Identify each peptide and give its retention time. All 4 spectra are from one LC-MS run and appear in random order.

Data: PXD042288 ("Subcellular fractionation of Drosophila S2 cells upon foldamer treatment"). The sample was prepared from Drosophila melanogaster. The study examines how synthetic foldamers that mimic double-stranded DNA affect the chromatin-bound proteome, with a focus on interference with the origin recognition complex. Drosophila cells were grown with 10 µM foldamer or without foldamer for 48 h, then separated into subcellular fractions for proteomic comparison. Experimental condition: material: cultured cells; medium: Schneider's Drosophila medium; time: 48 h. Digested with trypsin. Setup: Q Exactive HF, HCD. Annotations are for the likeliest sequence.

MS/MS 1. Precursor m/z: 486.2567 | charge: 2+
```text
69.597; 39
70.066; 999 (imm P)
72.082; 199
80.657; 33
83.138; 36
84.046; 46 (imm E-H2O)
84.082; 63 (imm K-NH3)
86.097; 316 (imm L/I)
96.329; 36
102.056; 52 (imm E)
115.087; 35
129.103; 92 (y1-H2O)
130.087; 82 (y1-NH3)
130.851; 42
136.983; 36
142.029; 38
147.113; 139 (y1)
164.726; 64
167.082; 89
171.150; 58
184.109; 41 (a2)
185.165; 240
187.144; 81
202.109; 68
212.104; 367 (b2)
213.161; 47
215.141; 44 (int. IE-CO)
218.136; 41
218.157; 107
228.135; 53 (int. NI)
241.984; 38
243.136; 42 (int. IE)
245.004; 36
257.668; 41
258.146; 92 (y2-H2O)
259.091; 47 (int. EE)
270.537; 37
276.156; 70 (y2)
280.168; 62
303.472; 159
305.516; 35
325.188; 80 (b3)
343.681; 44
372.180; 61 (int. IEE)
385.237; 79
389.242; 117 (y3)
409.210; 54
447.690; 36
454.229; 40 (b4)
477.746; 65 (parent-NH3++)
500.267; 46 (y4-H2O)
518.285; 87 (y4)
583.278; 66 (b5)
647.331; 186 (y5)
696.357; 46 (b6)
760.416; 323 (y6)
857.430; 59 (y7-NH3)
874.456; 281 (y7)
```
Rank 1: PNIEELEK
Confidence: 0.99
Alternative assignments: none close
RT: 35.0 min

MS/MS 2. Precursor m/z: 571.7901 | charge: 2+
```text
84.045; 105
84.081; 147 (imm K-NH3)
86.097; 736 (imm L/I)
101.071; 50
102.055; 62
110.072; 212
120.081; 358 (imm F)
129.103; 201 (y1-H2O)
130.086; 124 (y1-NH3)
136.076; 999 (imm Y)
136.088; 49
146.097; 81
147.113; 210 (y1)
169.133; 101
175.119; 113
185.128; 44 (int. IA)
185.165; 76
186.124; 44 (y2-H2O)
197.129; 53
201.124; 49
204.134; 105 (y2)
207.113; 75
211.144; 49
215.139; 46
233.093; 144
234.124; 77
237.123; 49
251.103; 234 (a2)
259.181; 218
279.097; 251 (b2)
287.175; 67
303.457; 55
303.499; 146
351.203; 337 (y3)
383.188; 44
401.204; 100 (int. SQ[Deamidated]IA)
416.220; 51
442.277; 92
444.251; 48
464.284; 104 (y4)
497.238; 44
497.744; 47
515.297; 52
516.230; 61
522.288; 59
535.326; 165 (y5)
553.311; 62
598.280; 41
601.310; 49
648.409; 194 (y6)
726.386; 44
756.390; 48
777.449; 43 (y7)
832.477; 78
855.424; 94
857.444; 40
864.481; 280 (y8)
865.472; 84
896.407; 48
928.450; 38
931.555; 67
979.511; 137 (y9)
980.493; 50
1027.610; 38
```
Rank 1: YDSQ[Deamidated]IAIFGK
Confidence: 0.99
Alternative assignments: none close
RT: 49.5 min

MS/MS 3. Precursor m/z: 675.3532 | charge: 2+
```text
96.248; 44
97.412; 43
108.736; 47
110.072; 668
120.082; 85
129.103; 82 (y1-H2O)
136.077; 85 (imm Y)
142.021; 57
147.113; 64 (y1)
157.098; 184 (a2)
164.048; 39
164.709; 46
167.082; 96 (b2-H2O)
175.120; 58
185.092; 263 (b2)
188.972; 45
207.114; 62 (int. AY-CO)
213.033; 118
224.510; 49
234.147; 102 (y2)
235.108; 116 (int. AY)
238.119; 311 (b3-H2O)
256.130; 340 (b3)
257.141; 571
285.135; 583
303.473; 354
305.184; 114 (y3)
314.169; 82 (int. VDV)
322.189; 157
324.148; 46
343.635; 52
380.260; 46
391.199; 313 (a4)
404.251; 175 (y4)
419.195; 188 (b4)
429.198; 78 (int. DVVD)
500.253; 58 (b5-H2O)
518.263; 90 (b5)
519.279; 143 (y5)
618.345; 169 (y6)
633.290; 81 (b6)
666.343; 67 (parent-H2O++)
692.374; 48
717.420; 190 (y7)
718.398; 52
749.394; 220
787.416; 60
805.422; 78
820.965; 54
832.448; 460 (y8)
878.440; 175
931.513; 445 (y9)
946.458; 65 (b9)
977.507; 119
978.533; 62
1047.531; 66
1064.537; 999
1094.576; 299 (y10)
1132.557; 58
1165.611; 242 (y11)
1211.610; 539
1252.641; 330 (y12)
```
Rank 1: PSAYVDVVDVASK
Confidence: 0.99
Alternative assignments: none close
RT: 46.3 min

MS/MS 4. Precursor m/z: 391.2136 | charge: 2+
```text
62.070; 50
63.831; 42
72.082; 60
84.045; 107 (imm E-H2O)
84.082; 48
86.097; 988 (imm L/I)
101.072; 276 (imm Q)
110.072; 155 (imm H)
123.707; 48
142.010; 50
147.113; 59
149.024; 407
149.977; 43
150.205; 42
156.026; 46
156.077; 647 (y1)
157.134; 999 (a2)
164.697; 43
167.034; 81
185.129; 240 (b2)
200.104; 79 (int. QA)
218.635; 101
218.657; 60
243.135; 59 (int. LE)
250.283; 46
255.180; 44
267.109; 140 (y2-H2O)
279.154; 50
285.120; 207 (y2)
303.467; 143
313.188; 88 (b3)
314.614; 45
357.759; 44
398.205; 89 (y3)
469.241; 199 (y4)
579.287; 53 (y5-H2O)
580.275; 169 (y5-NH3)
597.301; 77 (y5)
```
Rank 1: ALQALEH
Confidence: 0.99
Alternative assignments: none close
RT: 30.0 min